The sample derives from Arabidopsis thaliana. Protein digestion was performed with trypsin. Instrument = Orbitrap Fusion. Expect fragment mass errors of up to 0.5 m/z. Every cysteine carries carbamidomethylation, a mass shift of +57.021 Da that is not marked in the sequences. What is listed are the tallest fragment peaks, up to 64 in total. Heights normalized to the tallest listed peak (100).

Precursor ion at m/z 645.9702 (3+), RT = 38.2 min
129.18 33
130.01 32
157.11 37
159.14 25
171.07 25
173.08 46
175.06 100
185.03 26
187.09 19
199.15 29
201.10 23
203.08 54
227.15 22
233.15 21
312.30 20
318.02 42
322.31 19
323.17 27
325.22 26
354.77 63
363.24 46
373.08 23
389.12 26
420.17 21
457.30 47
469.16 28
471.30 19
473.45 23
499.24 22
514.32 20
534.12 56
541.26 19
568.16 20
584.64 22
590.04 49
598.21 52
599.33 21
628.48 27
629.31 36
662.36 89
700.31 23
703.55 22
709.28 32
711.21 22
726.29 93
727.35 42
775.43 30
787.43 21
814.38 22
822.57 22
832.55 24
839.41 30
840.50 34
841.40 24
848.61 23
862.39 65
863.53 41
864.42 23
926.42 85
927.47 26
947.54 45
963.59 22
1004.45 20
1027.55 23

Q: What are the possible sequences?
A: MASTFIGNSTSIQEM[+15.9949]FR
Reliability: 0.99
Alternatives: n/a

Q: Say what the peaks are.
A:
y1	175.06
y5	726.29
y7	926.42
b2	203.08
y4	598.21
y5+i	727.35
y1-H2O	157.11
y6	839.41
y3	469.16
b2-H2O	185.03
y7+i	927.47
y8	1027.55
b4-H2O	373.08
y12²⁺	700.31
y4+i	599.33
y6²⁺	420.17
y8²⁺	514.32
y2	322.31

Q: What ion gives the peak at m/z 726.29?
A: That's y5 at m/z 726.29, in other words the last 5 residues (QEMFR), charge 1+.

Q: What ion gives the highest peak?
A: The peak at m/z 175.06 is the ion y1, which here means the last residue (R), charge 1+.